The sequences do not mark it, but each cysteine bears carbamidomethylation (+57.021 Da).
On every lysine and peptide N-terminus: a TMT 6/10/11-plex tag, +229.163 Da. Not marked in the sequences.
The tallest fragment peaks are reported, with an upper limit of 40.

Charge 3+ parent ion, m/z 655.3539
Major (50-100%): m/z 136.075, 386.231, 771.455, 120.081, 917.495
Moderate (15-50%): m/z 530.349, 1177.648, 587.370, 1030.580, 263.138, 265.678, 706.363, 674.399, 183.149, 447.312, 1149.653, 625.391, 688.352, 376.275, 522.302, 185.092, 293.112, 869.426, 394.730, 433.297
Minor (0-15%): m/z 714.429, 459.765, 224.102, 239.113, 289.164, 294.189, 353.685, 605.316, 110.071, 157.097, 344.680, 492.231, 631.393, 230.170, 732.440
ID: M(+15.99)DITYTPIGILHTPF
Chance of being right: 65%
Competing matches: anything else [35%]
Precursor neutral mass: 1963.040 Da
Annotation: Imm-H = 110.071, Imm-F = 120.081, Imm-Y = 136.075, tag ion = 230.170, y2 = 263.138, b2 = 492.231, b3 = 605.316, int(PIGILH) = 631.393, b4-H2O = 688.352, b4 = 706.363, b5 = 869.426

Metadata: The sample was sourced from Oceanidesulfovibrio marinus. Sample conditions: run type: fraction series; strain: CS1; material: cells. Protein digestion was performed with trypsin. Fragmentation by HCD; spectra measured on Q Exactive Plus.